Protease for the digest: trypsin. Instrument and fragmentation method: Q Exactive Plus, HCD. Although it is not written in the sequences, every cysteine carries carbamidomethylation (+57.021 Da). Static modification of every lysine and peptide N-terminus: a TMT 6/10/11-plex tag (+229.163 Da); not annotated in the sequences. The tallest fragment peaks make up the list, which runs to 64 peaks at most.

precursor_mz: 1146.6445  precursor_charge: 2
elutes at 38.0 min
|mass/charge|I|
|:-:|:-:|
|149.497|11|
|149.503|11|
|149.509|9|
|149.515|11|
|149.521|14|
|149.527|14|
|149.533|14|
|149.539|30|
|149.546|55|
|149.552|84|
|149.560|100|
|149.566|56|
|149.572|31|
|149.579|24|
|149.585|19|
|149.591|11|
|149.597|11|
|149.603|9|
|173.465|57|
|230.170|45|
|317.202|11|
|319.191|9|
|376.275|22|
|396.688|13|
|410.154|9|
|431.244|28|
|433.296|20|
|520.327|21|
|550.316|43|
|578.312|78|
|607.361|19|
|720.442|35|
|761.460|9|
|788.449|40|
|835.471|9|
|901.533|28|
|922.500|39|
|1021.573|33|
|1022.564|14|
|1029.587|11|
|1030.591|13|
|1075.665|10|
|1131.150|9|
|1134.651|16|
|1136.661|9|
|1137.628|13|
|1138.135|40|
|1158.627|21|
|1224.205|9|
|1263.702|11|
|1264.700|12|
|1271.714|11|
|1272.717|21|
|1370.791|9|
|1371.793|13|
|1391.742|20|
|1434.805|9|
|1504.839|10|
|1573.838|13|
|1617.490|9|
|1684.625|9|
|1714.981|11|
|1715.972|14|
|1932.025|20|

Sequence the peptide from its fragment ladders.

The 2+ precursor at m/z 1146.6445 corresponds to a neutral mass of 2291.274 Da.

For the y series, read from the C-terminus and start from water plus a proton (19.018):
y1 376.275: +357.257 = K(+229.16)
y2 433.296: +57.021 = G
y3 520.327: +87.031 = S
y4 607.361: +87.034 = S
y5 720.442: +113.081 = L/I
y6 835.471: +115.029 = D
y7 922.500: +87.029 = S
y8 1021.573: +99.073 = V
y9 1134.651: +113.078 = L/I
y10 1263.702: +129.051 = E
y11 1391.742: +128.040 = Q
y12 1504.839: +113.097 = L/I
y14 1714.981: +210.142 = a gap that could be L/I + P
Beyond the last y ion, up to the whole peptide (MH+): 577.30 = residues left unassigned

b series, reading in from the N-terminus, initial value a proton (1.007):
b1 317.202: +316.195 = S with the terminal +229.16
b2 431.244: +114.042 = N
b3 578.312: +147.068 = F
b5 788.449: +210.137 = a gap that could be L/I + P
b6 901.533: +113.084 = L/I
b7 1029.587: +128.054 = Q
b8 1158.627: +129.040 = E
b9 1271.714: +113.087 = L/I
b10 1370.791: +99.077 = V

That gives SNF(210.137 Da)LQELVSDLSSGK; these steps do not settle the rest. Any L could be I.

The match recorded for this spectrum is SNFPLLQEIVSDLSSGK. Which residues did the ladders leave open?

Gap 210.137 -> PL (210.137)
Its calculated mass is 2291.278 Da, and the precursor gives 2291.274.

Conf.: confident, 99%
Annotation: 376.275 = y1, 433.296 = y2, 520.327 = y3, 607.361 = y4, 720.442 = y5, 835.471 = y6, 922.500 = y7, 1021.573 = y8, 1134.651 = y9, 1263.702 = y10, 1391.742 = y11, 1504.839 = y12, 1714.981 = y14, 317.202 = b1, 431.244 = b2, 578.312 = b3, 788.449 = b5, 901.533 = b6, 1029.587 = b7, 1158.627 = b8, 1271.714 = b9, 1370.791 = b10, 550.316 = a3, 1137.628 = precursor-H2O++, 1138.135 = precursor-NH3++, 230.170 = cleaved tag, 1030.591 = b7 isotope, 1264.700 = y10 isotope, 1371.793 = b10 isotope, 1715.972 = y14 isotope